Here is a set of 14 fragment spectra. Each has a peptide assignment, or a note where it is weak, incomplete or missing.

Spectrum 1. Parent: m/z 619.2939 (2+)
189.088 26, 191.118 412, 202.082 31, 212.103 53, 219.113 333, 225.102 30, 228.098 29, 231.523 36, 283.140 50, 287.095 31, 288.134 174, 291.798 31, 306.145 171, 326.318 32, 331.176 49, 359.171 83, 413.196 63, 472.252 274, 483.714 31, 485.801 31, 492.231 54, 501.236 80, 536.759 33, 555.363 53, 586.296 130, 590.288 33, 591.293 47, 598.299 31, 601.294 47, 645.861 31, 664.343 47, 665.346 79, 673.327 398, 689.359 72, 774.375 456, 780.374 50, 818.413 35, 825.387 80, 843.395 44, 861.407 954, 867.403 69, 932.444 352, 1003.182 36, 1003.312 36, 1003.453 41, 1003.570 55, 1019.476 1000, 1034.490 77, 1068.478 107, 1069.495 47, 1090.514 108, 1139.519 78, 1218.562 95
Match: FASASTSNPAER
Probability: 99%
Mods: none; Error: -0.2 ppm; Intensity explained: 76%
Annotated peaks:
189.088 26 <internal ST>, 191.118 412 <a(2)>, 202.082 31 <internal SN>, 212.103 53 <internal NP>, 219.113 333 <b(2)>, 225.102 30 <?>, 228.098 29 <?>, 231.523 36 <?>, 283.140 50 <internal NPA>, 287.095 31 <?>, 288.134 174 <b(3)-H2O>, 291.798 31 <?>, 306.145 171 <b(3)>, 326.318 32 <?>, 331.176 49 <?>, 359.171 83 <b(4)-H2O>, 413.196 63 <?>, 472.252 274 <y(4)>, 483.714 31 <?>, 485.801 31 <?>, 492.231 54 <?>, 501.236 80 <y(10)-H2O²⁺>, 536.759 33 <y(11)-H2O²⁺>, 555.363 53 <?>, 586.296 130 <y(5)>, 590.288 33 <?>, 591.293 47 <?>, 598.299 31 <?>, 601.294 47 <?>, 645.861 31 <?>, 664.343 47 <?>, 665.346 79 <?>, 673.327 398 <y(6)>, 689.359 72 <?>, 774.375 456 <y(7)>, 780.374 50 <?>, 818.413 35 <?>, 825.387 80 <?>, 843.395 44 <y(8)-H2O>, 861.407 954 <y(8)>, 867.403 69 <?>, 932.444 352 <y(9)>, 1003.182 36 <?>, 1003.312 36 <?>, 1003.453 41 <?>, 1003.570 55 <?>, 1019.476 1000 <y(10)>, 1034.490 77 <?>, 1068.478 107 <?>, 1069.495 47 <?>, 1090.514 108 <y(11)>, 1139.519 78 <?>, 1218.562 95 <?>

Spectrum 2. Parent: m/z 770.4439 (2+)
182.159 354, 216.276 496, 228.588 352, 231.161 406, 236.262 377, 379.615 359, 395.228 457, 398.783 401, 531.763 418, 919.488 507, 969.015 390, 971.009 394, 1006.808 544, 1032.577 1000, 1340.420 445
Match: [Gln->pyro-Glu]-QVLAILEYPEILR
Probability: 90%
Mods: cyclisation to pyroglutamate on the N-terminus; Error: +1.6 ppm; Intensity explained: 28%
Annotated peaks:
182.159 354 <?>, 216.276 496 <?>, 228.588 352 <?>, 231.161 406 <?>, 236.262 377 <?>, 379.615 359 <?>, 395.228 457 <b(4)>, 398.783 401 <?>, 531.763 418 <?>, 919.488 507 <y(7)>, 969.015 390 <?>, 971.009 394 <?>, 1006.808 544 <?>, 1032.577 1000 <y(8)>, 1340.420 445 <?>

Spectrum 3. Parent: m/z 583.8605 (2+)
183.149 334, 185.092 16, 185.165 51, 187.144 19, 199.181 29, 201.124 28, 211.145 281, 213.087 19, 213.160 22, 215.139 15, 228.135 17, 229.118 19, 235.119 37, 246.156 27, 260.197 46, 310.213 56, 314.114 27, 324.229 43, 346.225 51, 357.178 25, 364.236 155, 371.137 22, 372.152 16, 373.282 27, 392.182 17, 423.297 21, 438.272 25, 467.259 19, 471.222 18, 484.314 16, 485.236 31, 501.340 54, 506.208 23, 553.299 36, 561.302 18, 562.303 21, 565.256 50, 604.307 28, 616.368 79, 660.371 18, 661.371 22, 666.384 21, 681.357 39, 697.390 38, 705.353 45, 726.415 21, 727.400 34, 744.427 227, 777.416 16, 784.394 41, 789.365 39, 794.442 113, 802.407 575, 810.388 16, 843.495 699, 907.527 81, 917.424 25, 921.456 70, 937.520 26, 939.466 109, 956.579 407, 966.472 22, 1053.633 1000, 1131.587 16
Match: IPIVQDQLIK
Probability: 99%
Mods: none; Error: -0.5 ppm; Intensity explained: 69%
Annotated peaks:
183.149 334 <a(2)>, 185.092 16 <?>, 185.165 51 <internal IV-CO>, 187.144 19 <?>, 199.181 29 <?>, 201.124 28 <?>, 211.145 281 <b(2)>, 213.087 19 <?>, 213.160 22 <internal IV>, 215.139 15 <?>, 228.135 17 <internal VQ>, 229.118 19 <?>, 235.119 37 <?>, 246.156 27 <?>, 260.197 46 <y(2)>, 310.213 56 <internal PIV>, 314.114 27 <?>, 324.229 43 <b(3)>, 346.225 51 <?>, 357.178 25 <internal DQL>, 364.236 155 <?>, 371.137 22 <?>, 372.152 16 <internal QDQ>, 373.282 27 <y(3)>, 392.182 17 <?>, 423.297 21 <b(4)>, 438.272 25 <internal PIVQ>, 467.259 19 <?>, 471.222 18 <internal VQDQ>, 484.314 16 <y(4)-NH3>, 485.236 31 <internal QDQL>, 501.340 54 <y(4)>, 506.208 23 <?>, 553.299 36 <internal PIVQD>, 561.302 18 <?>, 562.303 21 <?>, 565.256 50 <?>, 604.307 28 <?>, 616.368 79 <y(5)>, 660.371 18 <?>, 661.371 22 <?>, 666.384 21 <b(6)>, 681.357 39 <internal PIVQDQ>, 697.390 38 <?>, 705.353 45 <?>, 726.415 21 <y(6)-H2O>, 727.400 34 <y(6)-NH3>, 744.427 227 <y(6)>, 777.416 16 <b(7)-NH3>, 784.394 41 <?>, 789.365 39 <?>, 794.442 113 <b(7)>, 802.407 575 <?>, 810.388 16 <?>, 843.495 699 <y(7)>, 907.527 81 <b(8)>, 917.424 25 <?>, 921.456 70 <?>, 937.520 26 <?>, 939.466 109 <?>, 956.579 407 <y(8)>, 966.472 22 <?>, 1053.633 1000 <y(9)>, 1131.587 16 <?>

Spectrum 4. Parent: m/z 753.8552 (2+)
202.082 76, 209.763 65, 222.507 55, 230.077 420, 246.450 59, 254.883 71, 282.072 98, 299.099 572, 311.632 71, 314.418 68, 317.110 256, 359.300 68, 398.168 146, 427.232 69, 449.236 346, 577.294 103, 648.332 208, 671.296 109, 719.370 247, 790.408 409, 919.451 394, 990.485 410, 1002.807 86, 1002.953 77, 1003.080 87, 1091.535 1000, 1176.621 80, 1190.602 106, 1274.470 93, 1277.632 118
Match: NDSVTAEAAAQSGASK
Probability: 99%
Mods: none; Error: +0.0 ppm; Intensity explained: 81%
Annotated peaks:
202.082 76 <a(2)>, 209.763 65 <?>, 222.507 55 <?>, 230.077 420 <b(2)>, 246.450 59 <?>, 254.883 71 <?>, 282.072 98 <?>, 299.099 572 <b(3)-H2O>, 311.632 71 <?>, 314.418 68 <?>, 317.110 256 <b(3)>, 359.300 68 <?>, 398.168 146 <b(4)-H2O>, 427.232 69 <?>, 449.236 346 <y(5)>, 577.294 103 <y(6)>, 648.332 208 <y(7)>, 671.296 109 <?>, 719.370 247 <y(8)>, 790.408 409 <y(9)>, 919.451 394 <y(10)>, 990.485 410 <y(11)>, 1002.807 86 <?>, 1002.953 77 <?>, 1003.080 87 <?>, 1091.535 1000 <y(12)>, 1176.621 80 <?>, 1190.602 106 <y(13)>, 1274.470 93 <?>, 1277.632 118 <y(14)>

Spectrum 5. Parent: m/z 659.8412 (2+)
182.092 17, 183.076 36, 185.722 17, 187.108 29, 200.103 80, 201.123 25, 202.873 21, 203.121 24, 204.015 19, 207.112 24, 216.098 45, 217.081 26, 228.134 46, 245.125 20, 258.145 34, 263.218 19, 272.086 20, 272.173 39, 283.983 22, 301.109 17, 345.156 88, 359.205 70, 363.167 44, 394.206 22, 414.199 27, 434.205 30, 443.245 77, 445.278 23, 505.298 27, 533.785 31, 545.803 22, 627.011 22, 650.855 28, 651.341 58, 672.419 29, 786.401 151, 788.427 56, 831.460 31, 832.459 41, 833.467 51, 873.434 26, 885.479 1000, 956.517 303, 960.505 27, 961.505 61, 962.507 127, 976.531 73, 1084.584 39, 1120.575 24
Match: FSQAPSTQISPR
Probability: 99%
Mods: none; Error: +0.1 ppm; Intensity explained: 62%
Annotated peaks:
182.092 17 <?>, 183.076 36 <?>, 185.722 17 <?>, 187.108 29 <?>, 200.103 80 <internal QA>, 201.123 25 <internal IS>, 202.873 21 <?>, 203.121 24 <?>, 204.015 19 <?>, 207.112 24 <a(2)>, 216.098 45 <internal SQ>, 217.081 26 <?>, 228.134 46 <?>, 245.125 20 <?>, 258.145 34 <?>, 263.218 19 <?>, 272.086 20 <?>, 272.173 39 <y(2)>, 283.983 22 <?>, 301.109 17 <?>, 345.156 88 <b(3)-H2O>, 359.205 70 <y(3)>, 363.167 44 <b(3)>, 394.206 22 <?>, 414.199 27 <internal PSTQ>, 434.205 30 <b(4)>, 443.245 77 <y(8)²⁺>, 445.278 23 <?>, 505.298 27 <?>, 533.785 31 <y(10)-H2O²⁺>, 545.803 22 <?>, 627.011 22 <?>, 650.855 28 <?>, 651.341 58 <?>, 672.419 29 <?>, 786.401 151 <?>, 788.427 56 <y(7)>, 831.460 31 <?>, 832.459 41 <?>, 833.467 51 <?>, 873.434 26 <?>, 885.479 1000 <y(8)>, 956.517 303 <y(9)>, 960.505 27 <?>, 961.505 61 <?>, 962.507 127 <?>, 976.531 73 <?>, 1084.584 39 <y(10)>, 1120.575 24 <?>

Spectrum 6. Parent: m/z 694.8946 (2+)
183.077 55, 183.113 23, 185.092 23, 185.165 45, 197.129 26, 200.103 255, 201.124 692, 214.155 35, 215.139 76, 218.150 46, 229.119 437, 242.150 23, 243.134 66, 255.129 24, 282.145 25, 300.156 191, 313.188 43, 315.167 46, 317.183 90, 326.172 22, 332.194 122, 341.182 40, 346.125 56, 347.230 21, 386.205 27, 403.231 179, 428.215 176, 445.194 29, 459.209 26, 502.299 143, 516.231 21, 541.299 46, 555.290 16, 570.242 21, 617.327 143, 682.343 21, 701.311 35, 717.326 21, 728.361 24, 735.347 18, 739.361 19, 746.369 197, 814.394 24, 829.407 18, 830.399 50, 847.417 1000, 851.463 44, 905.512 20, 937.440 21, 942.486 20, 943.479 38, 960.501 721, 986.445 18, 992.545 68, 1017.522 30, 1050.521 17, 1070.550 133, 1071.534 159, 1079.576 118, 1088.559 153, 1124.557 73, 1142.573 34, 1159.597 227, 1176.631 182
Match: LVPSSSMNIITVK
Probability: 90%
Mods: none; Error: +0.1 ppm; Intensity explained: 10%
Annotated peaks:
183.077 55 <?>, 183.113 23 <?>, 185.092 23 <?>, 185.165 45 <a(2)>, 197.129 26 <?>, 200.103 255 <?>, 201.124 692 <?>, 214.155 35 <?>, 215.139 76 <?>, 218.150 46 <?>, 229.119 437 <?>, 242.150 23 <?>, 243.134 66 <?>, 255.129 24 <?>, 282.145 25 <?>, 300.156 191 <?>, 313.188 43 <?>, 315.167 46 <?>, 317.183 90 <?>, 326.172 22 <?>, 332.194 122 <?>, 341.182 40 <?>, 346.125 56 <?>, 347.230 21 <y(3)>, 386.205 27 <?>, 403.231 179 <?>, 428.215 176 <?>, 445.194 29 <?>, 459.209 26 <?>, 502.299 143 <?>, 516.231 21 <?>, 541.299 46 <?>, 555.290 16 <?>, 570.242 21 <?>, 617.327 143 <?>, 682.343 21 <?>, 701.311 35 <?>, 717.326 21 <?>, 728.361 24 <?>, 735.347 18 <?>, 739.361 19 <?>, 746.369 197 <?>, 814.394 24 <?>, 829.407 18 <?>, 830.399 50 <?>, 847.417 1000 <?>, 851.463 44 <?>, 905.512 20 <y(8)>, 937.440 21 <?>, 942.486 20 <?>, 943.479 38 <?>, 960.501 721 <?>, 986.445 18 <?>, 992.545 68 <y(9)>, 1017.522 30 <?>, 1050.521 17 <?>, 1070.550 133 <?>, 1071.534 159 <?>, 1079.576 118 <y(10)>, 1088.559 153 <?>, 1124.557 73 <?>, 1142.573 34 <?>, 1159.597 227 <y(11)-NH3>, 1176.631 182 <y(11)>

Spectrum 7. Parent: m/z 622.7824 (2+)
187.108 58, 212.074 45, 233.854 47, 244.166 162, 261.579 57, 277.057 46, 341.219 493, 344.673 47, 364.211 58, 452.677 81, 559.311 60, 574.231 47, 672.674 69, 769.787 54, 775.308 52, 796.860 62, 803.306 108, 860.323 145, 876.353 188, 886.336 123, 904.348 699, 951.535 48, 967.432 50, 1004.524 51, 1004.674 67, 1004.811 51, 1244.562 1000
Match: [Acetyl]-MNDDRETPPK
Probability: 90%
Mods: acetylation on the N-terminus; Error: -0.0 ppm; Intensity explained: 75%
Annotated peaks:
187.108 58 <?>, 212.074 45 <?>, 233.854 47 <?>, 244.166 162 <y(2)>, 261.579 57 <?>, 277.057 46 <?>, 341.219 493 <y(3)>, 344.673 47 <?>, 364.211 58 <y(6)²⁺>, 452.677 81 <b(7)²⁺>, 559.311 60 <?>, 574.231 47 <?>, 672.674 69 <?>, 769.787 54 <?>, 775.308 52 <a(6)>, 796.860 62 <?>, 803.306 108 <b(6)>, 860.323 145 <?>, 876.353 188 <a(7)>, 886.336 123 <b(7)-H2O>, 904.348 699 <b(7)>, 951.535 48 <?>, 967.432 50 <?>, 1004.524 51 <?>, 1004.674 67 <?>, 1004.811 51 <?>, 1244.562 1000 <p>

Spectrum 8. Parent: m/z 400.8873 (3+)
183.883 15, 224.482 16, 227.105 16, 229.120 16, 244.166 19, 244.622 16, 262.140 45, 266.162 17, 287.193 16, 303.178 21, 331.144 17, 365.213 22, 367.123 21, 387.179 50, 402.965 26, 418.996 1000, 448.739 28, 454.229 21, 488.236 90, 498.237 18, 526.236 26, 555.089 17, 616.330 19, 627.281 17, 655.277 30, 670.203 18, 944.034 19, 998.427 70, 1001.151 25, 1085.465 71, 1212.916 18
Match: KVEDIKPEDK
Probability: 90%
Mods: none; Error: +0.3 ppm; Intensity explained: 12%
Annotated peaks:
183.883 15 <?>, 224.482 16 <?>, 227.105 16 <?>, 229.120 16 <?>, 244.166 19 <?>, 244.622 16 <y(4)²⁺>, 262.140 45 <y(2)>, 266.162 17 <?>, 287.193 16 <?>, 303.178 21 <?>, 331.144 17 <?>, 365.213 22 <y(6)²⁺>, 367.123 21 <?>, 387.179 50 <?>, 402.965 26 <?>, 418.996 1000 <?>, 448.739 28 <?>, 454.229 21 <b(4)-H2O>, 488.236 90 <y(4)>, 498.237 18 <?>, 526.236 26 <?>, 555.089 17 <?>, 616.330 19 <y(5)>, 627.281 17 <?>, 655.277 30 <?>, 670.203 18 <?>, 944.034 19 <?>, 998.427 70 <?>, 1001.151 25 <?>, 1085.465 71 <?>, 1212.916 18 <?>

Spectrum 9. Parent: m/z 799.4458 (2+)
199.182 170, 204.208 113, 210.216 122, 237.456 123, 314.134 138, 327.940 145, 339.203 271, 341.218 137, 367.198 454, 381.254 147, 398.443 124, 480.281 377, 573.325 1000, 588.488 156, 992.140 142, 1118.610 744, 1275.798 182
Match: [Gln->pyro-Glu]-QAALIGDLFIPESLK
Probability: 60%
Close rivals: something unlisted (prob. 40%)
Annotated peaks:
199.182 170 <?>, 204.208 113 <?>, 210.216 122 <?>, 237.456 123 <?>, 314.134 138 <internal PES>, 327.940 145 <?>, 339.203 271 <a(4)>, 341.218 137 <?>, 367.198 454 <b(4)>, 381.254 147 <?>, 398.443 124 <?>, 480.281 377 <b(5)>, 573.325 1000 <y(5)>, 588.488 156 <?>, 992.140 142 <?>, 1118.610 744 <y(10)>, 1275.798 182 <?>

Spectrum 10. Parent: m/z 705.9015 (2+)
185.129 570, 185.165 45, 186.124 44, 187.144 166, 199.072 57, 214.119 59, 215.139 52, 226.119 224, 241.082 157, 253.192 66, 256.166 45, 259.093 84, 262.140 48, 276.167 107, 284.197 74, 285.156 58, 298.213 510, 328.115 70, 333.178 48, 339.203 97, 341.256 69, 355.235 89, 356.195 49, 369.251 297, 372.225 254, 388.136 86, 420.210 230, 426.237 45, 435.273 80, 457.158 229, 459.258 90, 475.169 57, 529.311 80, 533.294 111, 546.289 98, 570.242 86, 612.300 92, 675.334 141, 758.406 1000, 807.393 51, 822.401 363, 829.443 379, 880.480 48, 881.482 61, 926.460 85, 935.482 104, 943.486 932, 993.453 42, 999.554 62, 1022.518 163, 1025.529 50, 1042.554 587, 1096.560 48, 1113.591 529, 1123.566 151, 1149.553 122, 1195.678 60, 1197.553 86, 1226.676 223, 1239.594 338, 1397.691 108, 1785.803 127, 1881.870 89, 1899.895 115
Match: AILAVNAPQISADK
Probability: 99%
Mods: none; Error: +0.4 ppm; Intensity explained: 60%
Annotated peaks:
185.129 570 <b(2)>, 185.165 45 <?>, 186.124 44 <internal VN-CO>, 187.144 166 <?>, 199.072 57 <?>, 214.119 59 <internal VN>, 215.139 52 <?>, 226.119 224 <internal PQ>, 241.082 157 <?>, 253.192 66 <?>, 256.166 45 <?>, 259.093 84 <?>, 262.140 48 <y(2)>, 276.167 107 <?>, 284.197 74 <internal LAV>, 285.156 58 <internal AVN>, 298.213 510 <b(3)>, 328.115 70 <?>, 333.178 48 <y(3)>, 339.203 97 <internal PQI>, 341.256 69 <a(4)>, 355.235 89 <?>, 356.195 49 <internal AVNA>, 369.251 297 <b(4)>, 372.225 254 <?>, 388.136 86 <?>, 420.210 230 <y(4)>, 426.237 45 <internal PQIS>, 435.273 80 <?>, 457.158 229 <?>, 459.258 90 <?>, 475.169 57 <?>, 529.311 80 <?>, 533.294 111 <y(5)>, 546.289 98 <?>, 570.242 86 <?>, 612.300 92 <internal PQISAD>, 675.334 141 <?>, 758.406 1000 <y(7)>, 807.393 51 <?>, 822.401 363 <?>, 829.443 379 <y(8)>, 880.480 48 <?>, 881.482 61 <?>, 926.460 85 <y(9)-NH3>, 935.482 104 <?>, 943.486 932 <y(9)>, 993.453 42 <?>, 999.554 62 <?>, 1022.518 163 <?>, 1025.529 50 <y(10)-NH3>, 1042.554 587 <y(10)>, 1096.560 48 <y(11)-NH3>, 1113.591 529 <y(11)>, 1123.566 151 <?>, 1149.553 122 <?>, 1195.678 60 <?>, 1197.553 86 <?>, 1226.676 223 <y(12)>, 1239.594 338 <?>, 1397.691 108 <?>, 1785.803 127 <?>, 1881.870 89 <?>, 1899.895 115 <?>

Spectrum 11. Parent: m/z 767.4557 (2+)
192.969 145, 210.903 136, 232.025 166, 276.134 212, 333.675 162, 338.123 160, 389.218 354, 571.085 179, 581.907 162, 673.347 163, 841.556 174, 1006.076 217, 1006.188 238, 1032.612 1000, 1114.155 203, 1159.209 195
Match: QFLLPLLSNLFTK
Probability: 90%
Mods: none; Error: +0.1 ppm; Intensity explained: 41%
Annotated peaks:
192.969 145 <?>, 210.903 136 <?>, 232.025 166 <?>, 276.134 212 <b(2)>, 333.675 162 <?>, 338.123 160 <?>, 389.218 354 <b(3)>, 571.085 179 <?>, 581.907 162 <?>, 673.347 163 <?>, 841.556 174 <?>, 1006.076 217 <?>, 1006.188 238 <?>, 1032.612 1000 <y(9)>, 1114.155 203 <?>, 1159.209 195 <?>

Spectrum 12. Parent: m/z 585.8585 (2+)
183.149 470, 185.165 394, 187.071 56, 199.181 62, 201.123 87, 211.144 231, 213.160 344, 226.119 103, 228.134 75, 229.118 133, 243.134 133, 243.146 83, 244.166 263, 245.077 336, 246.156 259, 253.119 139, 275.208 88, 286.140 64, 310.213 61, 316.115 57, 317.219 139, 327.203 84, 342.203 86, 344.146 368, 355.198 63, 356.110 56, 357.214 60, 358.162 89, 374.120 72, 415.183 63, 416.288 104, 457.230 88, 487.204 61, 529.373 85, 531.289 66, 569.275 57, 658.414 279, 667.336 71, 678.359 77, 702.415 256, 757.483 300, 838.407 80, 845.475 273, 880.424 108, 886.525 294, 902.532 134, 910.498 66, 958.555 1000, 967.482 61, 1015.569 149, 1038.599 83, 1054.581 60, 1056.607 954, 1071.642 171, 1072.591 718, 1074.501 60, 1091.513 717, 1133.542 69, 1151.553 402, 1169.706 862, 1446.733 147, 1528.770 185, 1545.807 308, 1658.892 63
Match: VLLNDLIDKK
Probability: 90%
Mods: none; Error: +0.4 ppm; Intensity explained: 18%
Annotated peaks:
183.149 470 <?>, 185.165 394 <a(2)>, 187.071 56 <?>, 199.181 62 <?>, 201.123 87 <?>, 211.144 231 <?>, 213.160 344 <b(2)>, 226.119 103 <?>, 228.134 75 <?>, 229.118 133 <?>, 243.134 133 <?>, 243.146 83 <?>, 244.166 263 <?>, 245.077 336 <?>, 246.156 259 <?>, 253.119 139 <?>, 275.208 88 <y(2)>, 286.140 64 <?>, 310.213 61 <?>, 316.115 57 <?>, 317.219 139 <?>, 327.203 84 <?>, 342.203 86 <?>, 344.146 368 <?>, 355.198 63 <?>, 356.110 56 <?>, 357.214 60 <y(6)-H2O²⁺>, 358.162 89 <?>, 374.120 72 <?>, 415.183 63 <?>, 416.288 104 <?>, 457.230 88 <?>, 487.204 61 <?>, 529.373 85 <?>, 531.289 66 <?>, 569.275 57 <?>, 658.414 279 <?>, 667.336 71 <?>, 678.359 77 <?>, 702.415 256 <?>, 757.483 300 <?>, 838.407 80 <?>, 845.475 273 <y(7)>, 880.424 108 <?>, 886.525 294 <?>, 902.532 134 <?>, 910.498 66 <?>, 958.555 1000 <y(8)>, 967.482 61 <?>, 1015.569 149 <?>, 1038.599 83 <?>, 1054.581 60 <?>, 1056.607 954 <?>, 1071.642 171 <y(9)>, 1072.591 718 <?>, 1074.501 60 <?>, 1091.513 717 <?>, 1133.542 69 <?>, 1151.553 402 <?>, 1169.706 862 <?>, 1446.733 147 <?>, 1528.770 185 <?>, 1545.807 308 <?>, 1658.892 63 <?>

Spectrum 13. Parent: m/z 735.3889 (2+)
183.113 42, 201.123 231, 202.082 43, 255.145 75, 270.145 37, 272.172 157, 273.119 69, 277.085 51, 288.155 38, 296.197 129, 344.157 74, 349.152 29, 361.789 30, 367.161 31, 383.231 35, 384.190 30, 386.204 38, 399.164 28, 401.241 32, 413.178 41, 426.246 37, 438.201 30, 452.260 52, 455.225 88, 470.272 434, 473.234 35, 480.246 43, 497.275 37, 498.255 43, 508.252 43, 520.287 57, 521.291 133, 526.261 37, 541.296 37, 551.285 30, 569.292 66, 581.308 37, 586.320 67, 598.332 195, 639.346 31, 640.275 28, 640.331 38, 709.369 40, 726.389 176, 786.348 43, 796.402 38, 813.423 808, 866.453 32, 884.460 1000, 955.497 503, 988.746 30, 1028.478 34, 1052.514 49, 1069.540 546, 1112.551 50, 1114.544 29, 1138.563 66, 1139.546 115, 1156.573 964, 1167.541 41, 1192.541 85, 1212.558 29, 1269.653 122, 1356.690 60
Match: LSISNAASQQPTPR
Probability: 99%
Mods: none; Error: -0.1 ppm; Intensity explained: 86%
Annotated peaks:
183.113 42 <b(2)-H2O>, 201.123 231 <b(2)>, 202.082 43 <internal SN>, 255.145 75 <y(2)-NH3>, 270.145 37 <internal SIS-H2O>, 272.172 157 <y(2)>, 273.119 69 <internal SNA>, 277.085 51 <?>, 288.155 38 <internal SIS>, 296.197 129 <b(3)-H2O>, 344.157 74 <internal SQQ>, 349.152 29 <?>, 361.789 30 <?>, 367.161 31 <?>, 383.231 35 <b(4)-H2O>, 384.190 30 <?>, 386.204 38 <internal ISNA>, 399.164 28 <?>, 401.241 32 <b(4)>, 413.178 41 <?>, 426.246 37 <?>, 438.201 30 <?>, 452.260 52 <y(4)-H2O>, 455.225 88 <internal QQPT>, 470.272 434 <y(4)>, 473.234 35 <?>, 480.246 43 <?>, 497.275 37 <b(5)-H2O>, 498.255 43 <b(5)-NH3>, 508.252 43 <?>, 520.287 57 <?>, 521.291 133 <?>, 526.261 37 <?>, 541.296 37 <?>, 551.285 30 <?>, 569.292 66 <b(6)-NH3>, 581.308 37 <y(5)-NH3>, 586.320 67 <b(6)>, 598.332 195 <y(5)>, 639.346 31 <b(7)-H2O>, 640.275 28 <?>, 640.331 38 <b(7)-NH3>, 709.369 40 <y(6)-NH3>, 726.389 176 <y(6)>, 786.348 43 <?>, 796.402 38 <y(7)-NH3>, 813.423 808 <y(7)>, 866.453 32 <y(8)-H2O>, 884.460 1000 <y(8)>, 955.497 503 <y(9)>, 988.746 30 <?>, 1028.478 34 <?>, 1052.514 49 <y(10)-NH3>, 1069.540 546 <y(10)>, 1112.551 50 <?>, 1114.544 29 <?>, 1138.563 66 <y(11)-H2O>, 1139.546 115 <y(11)-NH3>, 1156.573 964 <y(11)>, 1167.541 41 <?>, 1192.541 85 <?>, 1212.558 29 <?>, 1269.653 122 <y(12)>, 1356.690 60 <y(13)>

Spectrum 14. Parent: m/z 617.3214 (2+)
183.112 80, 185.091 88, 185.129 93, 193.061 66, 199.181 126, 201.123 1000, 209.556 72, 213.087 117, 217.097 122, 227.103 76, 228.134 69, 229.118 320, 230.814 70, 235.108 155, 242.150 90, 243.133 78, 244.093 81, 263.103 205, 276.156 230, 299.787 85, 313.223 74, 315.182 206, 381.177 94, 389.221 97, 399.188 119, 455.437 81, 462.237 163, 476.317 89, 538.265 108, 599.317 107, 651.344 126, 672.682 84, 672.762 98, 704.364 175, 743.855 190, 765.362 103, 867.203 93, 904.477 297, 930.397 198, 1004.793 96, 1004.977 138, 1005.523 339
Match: DLTSLLEWKE
Probability: 99%
Mods: none; Error: -0.5 ppm; Intensity explained: 46%
Annotated peaks:
183.112 80 <?>, 185.091 88 <?>, 185.129 93 <?>, 193.061 66 <?>, 199.181 126 <?>, 201.123 1000 <a(2)>, 209.556 72 <?>, 213.087 117 <?>, 217.097 122 <?>, 227.103 76 <?>, 228.134 69 <?>, 229.118 320 <b(2)>, 230.814 70 <?>, 235.108 155 <?>, 242.150 90 <?>, 243.133 78 <internal LE>, 244.093 81 <?>, 263.103 205 <?>, 276.156 230 <y(2)>, 299.787 85 <?>, 313.223 74 <?>, 315.182 206 <internal WK>, 381.177 94 <?>, 389.221 97 <?>, 399.188 119 <b(4)-H2O>, 455.437 81 <?>, 462.237 163 <y(3)>, 476.317 89 <?>, 538.265 108 <?>, 599.317 107 <?>, 651.344 126 <?>, 672.682 84 <?>, 672.762 98 <?>, 704.364 175 <y(5)>, 743.855 190 <?>, 765.362 103 <?>, 867.203 93 <?>, 904.477 297 <y(7)>, 930.397 198 <?>, 1004.793 96 <?>, 1004.977 138 <?>, 1005.523 339 <y(8)>

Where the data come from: This sample is of Saccharomyces cerevisiae origin. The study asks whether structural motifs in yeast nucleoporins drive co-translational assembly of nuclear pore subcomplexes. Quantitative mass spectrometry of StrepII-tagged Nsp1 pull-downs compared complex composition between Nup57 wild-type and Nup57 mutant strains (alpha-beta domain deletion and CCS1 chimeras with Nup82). Cleaved with trypsin. Acquired on Orbitrap Fusion Lumos. These are deconvoluted peaks, so an ion of higher charge, the precursor included, can appear at its 1+ m/z.